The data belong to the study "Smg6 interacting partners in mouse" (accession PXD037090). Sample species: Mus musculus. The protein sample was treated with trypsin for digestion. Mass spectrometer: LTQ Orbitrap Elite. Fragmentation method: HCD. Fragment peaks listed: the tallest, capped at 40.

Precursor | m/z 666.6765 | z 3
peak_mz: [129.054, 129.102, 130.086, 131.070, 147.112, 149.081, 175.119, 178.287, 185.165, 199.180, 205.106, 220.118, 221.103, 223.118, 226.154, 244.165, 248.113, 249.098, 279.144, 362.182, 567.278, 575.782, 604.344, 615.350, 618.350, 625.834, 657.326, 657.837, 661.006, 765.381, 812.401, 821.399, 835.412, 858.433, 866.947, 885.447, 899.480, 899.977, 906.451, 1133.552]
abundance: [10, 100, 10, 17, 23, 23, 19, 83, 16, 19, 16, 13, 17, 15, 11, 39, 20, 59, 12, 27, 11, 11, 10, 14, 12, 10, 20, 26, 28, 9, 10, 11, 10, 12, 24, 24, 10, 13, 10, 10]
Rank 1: QHLLEINHQEQQQQPK
Reliability: 90%
Monoisotopic mass: 1997.0079 Da
Mass error: -0.1 ppm
Matched intensity: 48%
Protein match: WD repeat-containing protein 62 (Wdr62, Q3U3T8)
Residues: 754-769
Order not fixed by the main ion series: Q1-H2, L3-N7, H8-Q9, E10-Q14
Ion assignments: y1-H2O 129.102 | y1-NH3 130.086 | y1 147.112 | y2-H2O 226.154 | y2 244.165 | b2-H2O 248.113 | b2-NH3 249.098 | b3-NH3 362.182 | y9-NH3++ 567.278 | y9++ 575.782 | parent-NH3+++ 661.006 | y14-NH3++ 858.433 | y14++ 866.947 | y7 885.447